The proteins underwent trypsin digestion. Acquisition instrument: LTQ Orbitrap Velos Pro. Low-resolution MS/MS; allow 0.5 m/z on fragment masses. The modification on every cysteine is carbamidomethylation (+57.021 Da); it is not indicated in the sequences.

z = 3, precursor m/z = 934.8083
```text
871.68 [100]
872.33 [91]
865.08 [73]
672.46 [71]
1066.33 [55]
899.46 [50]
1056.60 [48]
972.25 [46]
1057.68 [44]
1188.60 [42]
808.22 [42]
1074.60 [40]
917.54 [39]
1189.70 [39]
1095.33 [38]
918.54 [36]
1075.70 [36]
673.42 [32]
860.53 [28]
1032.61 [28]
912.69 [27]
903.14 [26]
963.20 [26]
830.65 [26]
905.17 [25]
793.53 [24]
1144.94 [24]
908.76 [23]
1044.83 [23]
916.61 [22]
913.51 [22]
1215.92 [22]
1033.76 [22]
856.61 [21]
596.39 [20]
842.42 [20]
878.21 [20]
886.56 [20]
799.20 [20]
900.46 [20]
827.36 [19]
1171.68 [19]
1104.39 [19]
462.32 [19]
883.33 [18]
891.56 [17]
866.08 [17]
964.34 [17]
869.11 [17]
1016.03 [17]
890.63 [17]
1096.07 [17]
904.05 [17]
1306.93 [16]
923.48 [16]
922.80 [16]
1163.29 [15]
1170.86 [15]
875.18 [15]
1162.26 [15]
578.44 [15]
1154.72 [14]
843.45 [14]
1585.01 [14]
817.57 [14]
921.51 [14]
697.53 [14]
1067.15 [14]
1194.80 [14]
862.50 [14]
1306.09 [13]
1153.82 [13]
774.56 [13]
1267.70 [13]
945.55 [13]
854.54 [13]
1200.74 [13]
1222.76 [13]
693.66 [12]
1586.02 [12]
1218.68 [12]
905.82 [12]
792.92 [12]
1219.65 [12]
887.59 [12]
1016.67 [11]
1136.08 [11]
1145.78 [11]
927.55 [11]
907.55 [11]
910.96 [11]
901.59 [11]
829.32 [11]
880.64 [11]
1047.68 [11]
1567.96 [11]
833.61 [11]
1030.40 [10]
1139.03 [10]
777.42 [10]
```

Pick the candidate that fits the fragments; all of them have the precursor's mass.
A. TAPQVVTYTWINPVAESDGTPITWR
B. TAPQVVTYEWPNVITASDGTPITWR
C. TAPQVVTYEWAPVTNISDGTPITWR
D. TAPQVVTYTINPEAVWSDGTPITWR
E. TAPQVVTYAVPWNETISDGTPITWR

D, namely TAPQVVTYTINPEAVWSDGTPITWR. b and y ions matched in the spectrum: 12 for A, 12 for B, 13 for C, 18 for D and 14 for E.

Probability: 99%
Peak labels: 462.32 y3 | 672.46 y5 | 830.65 y7 | 945.55 y8 | 1032.61 y9 | 1218.68 y10 | 808.22 y14++ | 865.08 y15++ | 921.51 y16++ | 972.25 y17++ | 1104.39 y19++ | 1153.82 y20++ | 596.39 b6 | 697.53 b7 | 860.53 b8 | 1074.60 b10 | 1188.60 b11 | 792.92 b15++ | 1066.33 b20++ | 927.55 y8-H2O | 578.44 b6-H2O | 1056.60 b10-H2O | 1162.26 b22-H2O++ | 673.42 y5 iso1 | 1033.76 y9 iso1 | 1189.70 b11 iso1 | 1219.65 y10 iso1